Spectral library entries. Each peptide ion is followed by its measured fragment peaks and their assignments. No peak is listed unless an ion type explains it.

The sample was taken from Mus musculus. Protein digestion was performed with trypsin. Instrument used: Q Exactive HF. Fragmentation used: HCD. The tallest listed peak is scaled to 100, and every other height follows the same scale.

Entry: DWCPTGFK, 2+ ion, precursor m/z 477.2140
Ion at 120.081, int. 12 <Imm-F>;
Ion at 129.102, int. 12 <y1-H2O+>;
Ion at 130.086, int. 6 <y1-NH3+>;
Ion at 147.113, int. 14 <y1+>;
Ion at 159.091, int. 8 <Imm-W>;
Ion at 173.074, int. 3 <internal-CP-CO>;
Ion at 199.108, int. 3 <internal-PT>;
Ion at 201.069, int. 2 <internal-CP>;
Ion at 274.119, int. 98 <a2+>;
Ion at 275.155, int. 6 <y5++>;
Ion at 284.103, int. 24 <b2-H2O+>;
Ion at 294.181, int. 10 <y2+>;
Ion at 302.113, int. 33 <b2+>;
Ion at 351.203, int. 20 <y3+>;
Ion at 359.139, int. 5 <internal-CPTG>;
Ion at 403.197, int. 5 <internal-PTGF>;
Ion at 405.125, int. 1 <b3+>;
Ion at 434.240, int. 4 <y4-H2O+>;
Ion at 452.250, int. 9 <y4+>;
Ion at 488.197, int. 2 <internal-WCPT>;
Ion at 531.292, int. 5 <y5-H2O+>;
Ion at 549.304, int. 54 <y5+>;
Ion at 634.302, int. 6 <y6-H2O+>;
Ion at 652.313, int. 100 <y6+>
Confidence: 0.99